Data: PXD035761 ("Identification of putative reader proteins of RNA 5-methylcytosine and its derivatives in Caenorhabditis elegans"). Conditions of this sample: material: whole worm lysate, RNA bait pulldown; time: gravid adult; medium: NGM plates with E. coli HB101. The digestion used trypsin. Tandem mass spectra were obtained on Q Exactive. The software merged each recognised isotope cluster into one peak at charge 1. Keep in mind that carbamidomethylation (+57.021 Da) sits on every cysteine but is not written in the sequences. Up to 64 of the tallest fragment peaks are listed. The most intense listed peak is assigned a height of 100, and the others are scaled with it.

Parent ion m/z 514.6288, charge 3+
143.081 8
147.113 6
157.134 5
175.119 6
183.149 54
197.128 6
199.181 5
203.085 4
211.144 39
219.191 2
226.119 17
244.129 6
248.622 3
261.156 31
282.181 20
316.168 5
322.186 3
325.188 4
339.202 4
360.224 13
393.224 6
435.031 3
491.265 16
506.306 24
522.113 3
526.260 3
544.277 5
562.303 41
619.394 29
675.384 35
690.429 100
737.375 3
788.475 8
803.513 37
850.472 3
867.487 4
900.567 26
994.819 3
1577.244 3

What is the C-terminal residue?
K (lysine).

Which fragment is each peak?
562.303: y5, 675.384: y6, 261.156: y2, 491.265: y4, 360.224: y3, 143.081: b2, 788.475: y7, 244.129: y2-NH3, 147.113: y1, 316.168: internal IAM, 544.277: b6, 867.487: b9, 325.188: b4-H2O, 850.472: b9-NH3, 526.260: b6-H2O, 737.375: b8-NH3

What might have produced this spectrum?
AAVTNSPLIIAMVNK
ID confidence: 0.99